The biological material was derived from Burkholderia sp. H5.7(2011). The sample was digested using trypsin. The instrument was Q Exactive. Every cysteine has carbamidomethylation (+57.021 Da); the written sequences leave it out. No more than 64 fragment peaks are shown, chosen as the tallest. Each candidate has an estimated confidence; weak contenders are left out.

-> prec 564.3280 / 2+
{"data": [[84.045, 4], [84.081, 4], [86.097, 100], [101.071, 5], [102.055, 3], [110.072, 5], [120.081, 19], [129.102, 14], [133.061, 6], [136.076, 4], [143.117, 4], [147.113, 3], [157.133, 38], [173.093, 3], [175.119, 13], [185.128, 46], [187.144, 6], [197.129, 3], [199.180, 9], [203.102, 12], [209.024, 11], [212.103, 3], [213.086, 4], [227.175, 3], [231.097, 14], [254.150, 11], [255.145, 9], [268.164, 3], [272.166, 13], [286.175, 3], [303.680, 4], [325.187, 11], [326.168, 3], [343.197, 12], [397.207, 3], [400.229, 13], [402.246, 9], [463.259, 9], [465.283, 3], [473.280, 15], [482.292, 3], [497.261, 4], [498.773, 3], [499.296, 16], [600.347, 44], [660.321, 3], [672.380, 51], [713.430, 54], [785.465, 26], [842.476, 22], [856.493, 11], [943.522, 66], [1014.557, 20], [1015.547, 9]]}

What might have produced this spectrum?
IATELTVQPR, probability 99%

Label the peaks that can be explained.
| m/z | ion |
|---|---|
| 84.045 | Imm-E-H2O |
| 86.097 | Imm-L/I |
| 101.071 | Imm-Q |
| 102.055 | Imm-E |
| 157.133 | a2 |
| 173.093 | int AT |
| 175.119 | y1 |
| 185.128 | b2 |
| 203.102 | int TE-CO |
| 213.086 | int TE-H2O |
| 231.097 | int TE |
| 255.145 | y2-NH3 |
| 268.164 | b3-H2O |
| 286.175 | b3 |
| 325.187 | int VQP |
| 397.207 | b4-H2O |
| 400.229 | y3 |
| 463.259 | y8-H2O(2+) |
| 498.773 | y9-H2O(2+) |
| 499.296 | y4 |
| 600.347 | y5 |
| 713.430 | y6 |
| 842.476 | y7 |
| 943.522 | y8 |
| 1014.557 | y9 |

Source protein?
RNA-binding transcriptional accessory protein (WK67_12615, A0AAU8UBI9, Burkholderia ubonensis), residues 13 to 22 (other genes whose proteins hold it: 9).

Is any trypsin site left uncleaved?
Missed sites: 0.

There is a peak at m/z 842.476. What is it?
For m/z 842.476, the assignment is y7: the last 7 residues (ELTVQPR), charge 1+.

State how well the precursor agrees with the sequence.
By calculation the m/z is 564.3246, which means an error of +6.0 ppm.